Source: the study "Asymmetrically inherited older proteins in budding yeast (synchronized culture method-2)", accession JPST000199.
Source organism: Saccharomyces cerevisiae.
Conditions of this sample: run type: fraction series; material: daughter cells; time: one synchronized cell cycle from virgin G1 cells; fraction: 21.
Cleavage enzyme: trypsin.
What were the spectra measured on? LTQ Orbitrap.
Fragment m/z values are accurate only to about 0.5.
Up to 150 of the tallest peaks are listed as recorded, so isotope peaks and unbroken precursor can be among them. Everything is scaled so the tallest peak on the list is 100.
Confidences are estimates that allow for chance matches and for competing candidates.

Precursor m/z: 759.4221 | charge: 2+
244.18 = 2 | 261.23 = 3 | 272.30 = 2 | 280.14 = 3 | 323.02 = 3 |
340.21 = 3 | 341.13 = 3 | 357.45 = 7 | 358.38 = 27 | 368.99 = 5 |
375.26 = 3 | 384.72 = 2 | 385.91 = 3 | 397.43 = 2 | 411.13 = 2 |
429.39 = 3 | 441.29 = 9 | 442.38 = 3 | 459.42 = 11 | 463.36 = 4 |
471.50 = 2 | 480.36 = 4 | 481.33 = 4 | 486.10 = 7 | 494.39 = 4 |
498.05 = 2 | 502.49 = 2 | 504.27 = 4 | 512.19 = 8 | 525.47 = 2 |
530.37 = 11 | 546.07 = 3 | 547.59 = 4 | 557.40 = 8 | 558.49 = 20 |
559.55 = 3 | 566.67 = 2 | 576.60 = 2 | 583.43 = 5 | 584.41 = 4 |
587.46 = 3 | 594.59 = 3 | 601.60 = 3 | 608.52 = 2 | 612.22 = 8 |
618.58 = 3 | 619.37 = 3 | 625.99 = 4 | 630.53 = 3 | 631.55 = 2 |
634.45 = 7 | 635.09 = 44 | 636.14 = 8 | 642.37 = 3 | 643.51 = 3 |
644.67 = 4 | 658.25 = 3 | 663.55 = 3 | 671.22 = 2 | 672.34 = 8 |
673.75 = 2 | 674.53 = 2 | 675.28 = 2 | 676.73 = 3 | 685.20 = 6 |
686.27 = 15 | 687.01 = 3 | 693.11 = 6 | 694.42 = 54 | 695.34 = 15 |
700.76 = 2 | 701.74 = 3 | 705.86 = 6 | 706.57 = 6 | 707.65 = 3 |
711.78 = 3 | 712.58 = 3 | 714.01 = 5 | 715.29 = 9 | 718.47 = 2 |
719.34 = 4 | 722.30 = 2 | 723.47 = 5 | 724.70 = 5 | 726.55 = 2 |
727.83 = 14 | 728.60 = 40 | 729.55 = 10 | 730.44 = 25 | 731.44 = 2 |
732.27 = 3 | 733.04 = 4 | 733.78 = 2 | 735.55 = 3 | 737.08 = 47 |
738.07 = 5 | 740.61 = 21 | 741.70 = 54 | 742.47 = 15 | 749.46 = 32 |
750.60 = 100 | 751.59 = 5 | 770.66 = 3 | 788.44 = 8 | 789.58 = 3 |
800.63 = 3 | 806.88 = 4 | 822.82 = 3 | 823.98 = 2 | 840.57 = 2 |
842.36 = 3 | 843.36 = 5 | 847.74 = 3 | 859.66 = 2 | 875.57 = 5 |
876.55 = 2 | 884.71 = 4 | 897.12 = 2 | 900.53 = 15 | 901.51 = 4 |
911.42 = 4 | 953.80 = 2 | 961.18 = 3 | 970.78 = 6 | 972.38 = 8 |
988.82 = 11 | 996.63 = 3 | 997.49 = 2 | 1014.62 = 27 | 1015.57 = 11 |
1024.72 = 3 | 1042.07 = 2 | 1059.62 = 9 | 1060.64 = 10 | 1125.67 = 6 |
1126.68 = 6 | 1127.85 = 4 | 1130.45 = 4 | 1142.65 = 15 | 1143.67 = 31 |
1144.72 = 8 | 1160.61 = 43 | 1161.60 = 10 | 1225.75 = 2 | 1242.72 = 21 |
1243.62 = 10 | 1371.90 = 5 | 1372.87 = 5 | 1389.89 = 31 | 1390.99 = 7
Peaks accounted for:
ion	m/z
precursor-H2O²⁺	750.60
b11	1160.61
y11	1143.67
y13	1389.89
y10	1014.62
y3 or b3-NH3	358.38
y7	730.44
y12	1242.72
y9	900.53
b11-H2O	1142.65
y4	459.42
y5	530.37
y10 13C	1015.57
y12 13C	1243.62
b11 13C	1161.60
y4-H2O	441.29
b10	1059.62
b7	788.44
y11 13C	1144.72
y13 13C	1390.99
y11-H2O	1125.67
b8	875.57
y9 13C	901.51
b4	504.27
y3-H2O	340.21
y10-H2O	996.63
y6	643.51
y2	261.23
b7 13C	789.58
b3	375.26
y2-NH3	244.18
y7 13C	731.44
b8 13C	876.55
y12-NH3	1225.75
Best hit: KFVENGISIATPNK
Match confidence: 99%
Mods: none
Chemical formula: C68H112N18O21
Monoisotopic mass: 1516.8249 Da
Error: +3.1 ppm
Backbone bonds with an ion: 11 of 13
From protein: Homoserine dehydrogenase (HOM6, P31116)
Residues: 104-117
Protein's organism: Saccharomyces cerevisiae
Measured neutral mass: 1516.830 Da
Peptide ends: one end was not made by the enzyme